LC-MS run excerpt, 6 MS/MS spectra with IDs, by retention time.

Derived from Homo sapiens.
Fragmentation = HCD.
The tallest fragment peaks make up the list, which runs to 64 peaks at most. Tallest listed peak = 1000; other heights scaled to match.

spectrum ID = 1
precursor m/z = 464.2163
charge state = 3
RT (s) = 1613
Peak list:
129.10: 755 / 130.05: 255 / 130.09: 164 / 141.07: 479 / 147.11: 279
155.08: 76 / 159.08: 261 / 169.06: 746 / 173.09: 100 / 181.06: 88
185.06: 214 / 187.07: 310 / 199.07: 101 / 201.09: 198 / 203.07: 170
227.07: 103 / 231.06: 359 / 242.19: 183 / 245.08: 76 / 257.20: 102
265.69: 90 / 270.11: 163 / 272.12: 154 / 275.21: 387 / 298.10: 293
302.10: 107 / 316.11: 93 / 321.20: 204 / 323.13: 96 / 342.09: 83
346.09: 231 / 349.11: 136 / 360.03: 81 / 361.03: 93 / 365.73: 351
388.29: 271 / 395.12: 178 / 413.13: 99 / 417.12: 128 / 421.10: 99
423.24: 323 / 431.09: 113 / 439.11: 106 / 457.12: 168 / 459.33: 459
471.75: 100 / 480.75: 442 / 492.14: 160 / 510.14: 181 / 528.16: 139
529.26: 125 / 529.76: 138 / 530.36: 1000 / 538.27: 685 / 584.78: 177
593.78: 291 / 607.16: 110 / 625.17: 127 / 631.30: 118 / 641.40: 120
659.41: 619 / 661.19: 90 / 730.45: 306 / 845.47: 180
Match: EGEDDDAEAALKK
Estimated confidence: 99%
Next best: nothing close
Calculated monoisotopic mass: 1389.6260 Da; Cleavages seen: 12 of 12; Precursor neutral mass: 1389.627 Da
Peak identities:
y1-H2O: 129.10
y1-NH3: 130.09
y1: 147.11
a2: 159.08
b2-H2O: 169.06
int. AE-CO: 173.09
b2: 187.07
int. AE: 201.09
int. DD-CO: 203.07
int. ED-H2O: 227.07
int. DD: 231.06
int. LK: 242.19
int. ED: 245.08
y2-H2O: 257.20
y5 2+: 265.69
int. AEA: 272.12
y2: 275.21
b3-H2O: 298.10
int. GED: 302.10
b3: 316.11
y6-H2O 2+: 321.20
int. DDD: 346.09
y7 2+: 365.73
y3: 388.29
b4-H2O: 413.13
int. GEDD: 417.12
y8 2+: 423.24
y4: 459.33
y9-H2O 2+: 471.75
y9 2+: 480.75
b5-H2O: 528.16
y10-H2O 2+: 529.26
y10-H2O 2+ M+1: 529.76
y5: 530.36
y10 2+: 538.27
y11-H2O 2+: 593.78
y12 2+: 631.30
y6-H2O: 641.40
y6: 659.41
b6: 661.19
y7: 730.45
y8: 845.47

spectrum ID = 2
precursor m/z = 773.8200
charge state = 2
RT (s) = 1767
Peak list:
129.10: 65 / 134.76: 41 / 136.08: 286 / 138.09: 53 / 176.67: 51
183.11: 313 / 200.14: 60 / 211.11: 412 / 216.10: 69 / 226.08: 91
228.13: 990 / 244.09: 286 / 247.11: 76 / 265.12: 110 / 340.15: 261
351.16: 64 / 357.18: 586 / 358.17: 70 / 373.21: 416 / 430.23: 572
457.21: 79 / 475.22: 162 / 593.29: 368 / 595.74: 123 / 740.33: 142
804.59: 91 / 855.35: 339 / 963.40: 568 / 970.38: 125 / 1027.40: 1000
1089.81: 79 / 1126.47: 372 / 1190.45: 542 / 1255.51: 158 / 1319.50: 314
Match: LNEYGDDM(+15.99)YGPEK
Estimated confidence: 99%
Next best: nothing close
Calculated monoisotopic mass: 1545.6293 Da; Cleavages seen: 9 of 12; Precursor neutral mass: 1545.625 Da
Peak identities:
y1-H2O: 129.10
imm(Y): 136.08
a2: 200.14
b2-NH3: 211.11
int. NE-CO: 216.10
int. NE-H2O: 226.08
b2: 228.13
int. NE: 244.09
b3-NH3: 340.15
b3: 357.18
y3: 373.21
y4: 430.23
y5: 593.29
y10 2+: 595.74
y6: 740.33
y7: 855.35
y9-CH4SO: 963.40
y8: 970.38
y9: 1027.40
y10-CH4SO: 1126.47
y10: 1190.45
y11-CH4SO: 1255.51
y11: 1319.50

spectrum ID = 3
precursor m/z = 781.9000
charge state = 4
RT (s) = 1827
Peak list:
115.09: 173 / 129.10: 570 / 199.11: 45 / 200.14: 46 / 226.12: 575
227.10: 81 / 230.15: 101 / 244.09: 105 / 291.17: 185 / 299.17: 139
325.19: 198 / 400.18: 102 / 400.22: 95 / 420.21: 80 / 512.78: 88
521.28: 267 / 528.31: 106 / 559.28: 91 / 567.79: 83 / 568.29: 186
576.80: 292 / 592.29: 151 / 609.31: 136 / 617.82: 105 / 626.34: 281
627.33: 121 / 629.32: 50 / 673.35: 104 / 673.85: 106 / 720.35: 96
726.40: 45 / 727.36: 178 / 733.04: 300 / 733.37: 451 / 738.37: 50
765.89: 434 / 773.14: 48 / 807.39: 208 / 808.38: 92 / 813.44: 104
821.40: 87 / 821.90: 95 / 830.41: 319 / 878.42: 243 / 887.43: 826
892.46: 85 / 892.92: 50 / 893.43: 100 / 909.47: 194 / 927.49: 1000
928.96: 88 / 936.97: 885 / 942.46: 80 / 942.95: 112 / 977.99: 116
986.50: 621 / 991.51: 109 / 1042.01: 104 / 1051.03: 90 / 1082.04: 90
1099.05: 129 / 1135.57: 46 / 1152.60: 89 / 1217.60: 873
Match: LGQTKPTSNPQVVNEGGAKPELASQATEGSK selected as M+1
Estimated confidence: 90%
Next best: nothing close
Calculated monoisotopic mass: 3122.5844 Da; Cleavages seen: 21 of 30; Precursor neutral mass: 3123.571 Da (M+1 peak)
Peak identities:
y1-H2O: 129.10
int. PT: 199.11
int. AK: 200.14
int. PQ: 226.12
int. PE: 227.10
int. TK: 230.15
int. NE: 244.09
y3: 291.17
b3: 299.17
int. PQV: 325.19
int. PTSN: 400.18
b4: 400.22
y4: 420.21
b10 2+: 512.78
b5: 528.31
b11-H2O 2+: 567.79
b11-NH3 2+: 568.29
b11 2+: 576.80
y6: 592.29
y12 2+: 609.31
b12-NH3 2+: 617.82
b12 2+: 626.34
y13 2+: 673.35
y13 2+ M+1: 673.85
y7: 720.35
b7: 726.40
y22 3+: 733.04
y22 3+ M+1: 733.37
y16 2+: 765.89
y8: 807.39
b8: 813.44
y17-H2O 2+: 821.40
y17-NH3 2+: 821.90
y17 2+: 830.41
y9: 878.42
y18 2+: 887.43
b9-H2O: 909.47
b9: 927.49
y19 2+: 936.97
y20-NH3 2+: 977.99
y20 2+: 986.50
y10: 991.51
y21-NH3 2+: 1042.01
y22 2+: 1099.05
b11-NH3: 1135.57
b11: 1152.60
y12: 1217.60

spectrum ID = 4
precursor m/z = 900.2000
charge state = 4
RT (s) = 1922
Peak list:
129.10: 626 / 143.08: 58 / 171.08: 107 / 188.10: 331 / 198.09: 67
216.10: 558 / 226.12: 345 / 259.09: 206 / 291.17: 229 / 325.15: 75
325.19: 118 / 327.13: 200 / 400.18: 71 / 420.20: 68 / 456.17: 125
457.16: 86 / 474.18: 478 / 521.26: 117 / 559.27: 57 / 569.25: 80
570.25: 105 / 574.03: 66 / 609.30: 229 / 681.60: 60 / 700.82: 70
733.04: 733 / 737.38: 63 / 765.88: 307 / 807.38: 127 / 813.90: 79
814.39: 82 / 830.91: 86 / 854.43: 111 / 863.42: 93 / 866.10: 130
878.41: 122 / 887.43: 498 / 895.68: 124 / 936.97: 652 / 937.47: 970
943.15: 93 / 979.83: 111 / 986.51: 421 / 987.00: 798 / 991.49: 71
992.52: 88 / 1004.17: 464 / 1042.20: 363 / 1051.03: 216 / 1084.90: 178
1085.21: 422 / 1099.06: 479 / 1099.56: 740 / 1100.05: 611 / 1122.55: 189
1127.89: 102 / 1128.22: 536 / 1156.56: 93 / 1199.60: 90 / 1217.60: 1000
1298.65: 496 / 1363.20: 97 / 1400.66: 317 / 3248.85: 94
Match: NTEELGQTKPTSNPQVVNEGGAKPELASQATEGSK selected as M+1
Estimated confidence: 90%
Next best: nothing close
Calculated monoisotopic mass: 3595.7602 Da; Cleavages seen: 19 of 34; Precursor neutral mass: 3596.771 Da (M+1 peak)
Peak identities:
y1-H2O: 129.10
a2: 188.10
b2-H2O: 198.09
b2: 216.10
int. PQ: 226.12
int. EE: 259.09
y3: 291.17
int. PQV: 325.19
b3-H2O: 327.13
int. PTSN: 400.18
y4: 420.20
b4-H2O: 456.17
b4-NH3: 457.16
b4: 474.18
y5: 521.26
b5-H2O: 569.25
b5-NH3: 570.25
y12 2+: 609.30
b13 2+: 700.82
y22 3+: 733.04
y15 2+: 737.38
y16 2+: 765.88
y8: 807.38
b16-NH3 2+: 854.43
y26 3+: 866.10
y9: 878.41
y18 2+: 887.43
prec-NH3 4+: 895.68
y19 2+: 936.97
y19 2+ M+1: 937.47
y20 2+: 986.51
y10: 991.49
y30 3+: 1004.17
y32 3+: 1084.90
y22 2+: 1099.06
y22 2+ M+1: 1099.56
y33 3+: 1127.89
y33 3+ M+1: 1128.22
b11: 1199.60
y12: 1217.60
y26 2+: 1298.65
b13: 1400.66

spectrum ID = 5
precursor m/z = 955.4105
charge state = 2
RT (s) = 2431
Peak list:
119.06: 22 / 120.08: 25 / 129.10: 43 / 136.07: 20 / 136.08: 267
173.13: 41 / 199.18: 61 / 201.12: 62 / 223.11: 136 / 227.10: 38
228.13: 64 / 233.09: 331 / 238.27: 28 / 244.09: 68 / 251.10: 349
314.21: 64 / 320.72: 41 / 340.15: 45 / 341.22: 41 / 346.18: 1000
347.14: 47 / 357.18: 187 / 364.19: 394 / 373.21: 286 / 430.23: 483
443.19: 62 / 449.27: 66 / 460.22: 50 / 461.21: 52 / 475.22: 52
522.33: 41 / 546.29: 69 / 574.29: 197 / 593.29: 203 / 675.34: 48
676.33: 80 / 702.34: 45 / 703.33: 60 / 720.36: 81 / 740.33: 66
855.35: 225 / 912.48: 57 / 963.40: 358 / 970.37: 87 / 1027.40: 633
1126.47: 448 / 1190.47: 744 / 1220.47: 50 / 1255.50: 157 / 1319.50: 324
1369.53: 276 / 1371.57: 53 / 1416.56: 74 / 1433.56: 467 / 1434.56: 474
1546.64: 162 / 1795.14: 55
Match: YSLLNEYGDDM(+15.99)YGPEK
Estimated confidence: 99%
Next best: nothing close
Calculated monoisotopic mass: 1908.8088 Da; Cleavages seen: 11 of 15; Precursor neutral mass: 1908.806 Da
Peak identities:
y1-H2O: 129.10
imm(Y): 136.08
int. SL-CO: 173.13
int. SL: 201.12
a2: 223.11
int. PE: 227.10
int. LN: 228.13
b2-H2O: 233.09
int. NE: 244.09
b2: 251.10
int. SLL: 314.21
int. LLN: 341.22
b3-H2O: 346.18
int. LNE: 357.18
b3: 364.19
y3: 373.21
y4: 430.23
b5-NH3: 574.29
y5: 593.29
y6-CH4SO: 676.33
b6-H2O: 702.34
b6-NH3: 703.33
b6: 720.36
y6: 740.33
y7: 855.35
y9-CH4SO: 963.40
y9: 1027.40
y10-CH4SO: 1126.47
y10: 1190.47
y11: 1319.50
y12: 1433.56
y12 M+1: 1434.56
y13: 1546.64

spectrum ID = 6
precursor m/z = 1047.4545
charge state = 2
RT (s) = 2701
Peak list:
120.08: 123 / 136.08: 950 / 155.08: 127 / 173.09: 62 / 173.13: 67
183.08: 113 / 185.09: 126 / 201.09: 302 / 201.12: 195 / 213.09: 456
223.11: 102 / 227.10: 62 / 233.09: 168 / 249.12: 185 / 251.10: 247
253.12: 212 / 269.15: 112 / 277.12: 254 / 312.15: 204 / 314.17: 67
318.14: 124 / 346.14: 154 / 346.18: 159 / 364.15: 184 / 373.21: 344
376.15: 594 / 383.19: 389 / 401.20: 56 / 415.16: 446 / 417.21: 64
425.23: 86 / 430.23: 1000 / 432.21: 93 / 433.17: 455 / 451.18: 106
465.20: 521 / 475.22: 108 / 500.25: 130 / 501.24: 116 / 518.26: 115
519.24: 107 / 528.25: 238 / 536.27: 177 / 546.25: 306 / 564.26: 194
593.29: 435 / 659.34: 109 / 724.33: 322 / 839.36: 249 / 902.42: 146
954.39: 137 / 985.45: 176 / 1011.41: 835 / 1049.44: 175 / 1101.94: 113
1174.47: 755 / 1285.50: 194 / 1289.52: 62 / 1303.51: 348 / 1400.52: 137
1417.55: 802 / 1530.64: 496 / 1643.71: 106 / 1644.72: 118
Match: EAYSLLNEYGDDMYGPEK
Estimated confidence: 99%
Next best: nothing close
Calculated monoisotopic mass: 2092.8936 Da; Cleavages seen: 14 of 17; Precursor neutral mass: 2092.894 Da
Peak identities:
imm(Y): 136.08
int. GP: 155.08
a2: 173.09
int. SL-CO: 173.13
b2-H2O: 183.08
b2: 201.09
int. SL: 201.12
int. YS-CO: 223.11
int. PE: 227.10
int. YS-H2O: 233.09
int. YS: 251.10
int. YGP: 318.14
b3-H2O: 346.14
b3: 364.15
y3: 373.21
y4: 430.23
b4-H2O: 433.17
b4: 451.18
a5: 536.27
b5-H2O: 546.25
b5: 564.26
y5: 593.29
b6-H2O: 659.34
y6: 724.33
y7: 839.36
b8-H2O: 902.42
y8: 954.39
y9: 1011.41
y10: 1174.47
y11-H2O: 1285.50
y11: 1303.51
y12-NH3: 1400.52
y12: 1417.55
y13: 1530.64
y14: 1643.71
y14 M+1: 1644.72